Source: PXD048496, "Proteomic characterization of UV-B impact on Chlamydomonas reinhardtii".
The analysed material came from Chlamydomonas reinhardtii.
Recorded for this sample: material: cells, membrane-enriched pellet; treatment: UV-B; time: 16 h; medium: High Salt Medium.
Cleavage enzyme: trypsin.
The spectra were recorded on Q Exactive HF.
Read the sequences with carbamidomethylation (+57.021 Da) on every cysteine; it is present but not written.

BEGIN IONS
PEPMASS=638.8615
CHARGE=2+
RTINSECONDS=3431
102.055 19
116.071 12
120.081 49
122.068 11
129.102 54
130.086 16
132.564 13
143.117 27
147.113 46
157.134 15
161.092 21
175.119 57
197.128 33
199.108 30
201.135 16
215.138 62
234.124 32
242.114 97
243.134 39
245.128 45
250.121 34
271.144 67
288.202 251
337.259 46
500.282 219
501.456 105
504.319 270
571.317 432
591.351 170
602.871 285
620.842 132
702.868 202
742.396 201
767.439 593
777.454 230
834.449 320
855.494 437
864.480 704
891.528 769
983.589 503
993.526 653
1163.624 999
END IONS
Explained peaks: 147.113 = y1 +K, 504.319 = y4 +PFL, 591.351 = y5 +S, 777.454 = y7 +SV, 864.480 = y8 +S, 993.526 = y9 +E, 1163.624 = y11 +GI, 129.102 = y1-H2O, 130.086 = y1-NH3, 143.117 = a2, 102.055 = E immonium, 120.081 = F immonium
Ranking:
1) IGIESSVSPFLK	99%
Calculated monoisotopic mass: 1275.7075 Da
Mass error: +0.8 ppm
Intensity explained: 39%
Bond coverage: 7 of 11
Organism: Chlamydomonas reinhardtii
Precursor neutral mass: 1275.708 Da
Residues the ladder does not order: G2-I3, S6-V7, P9-L11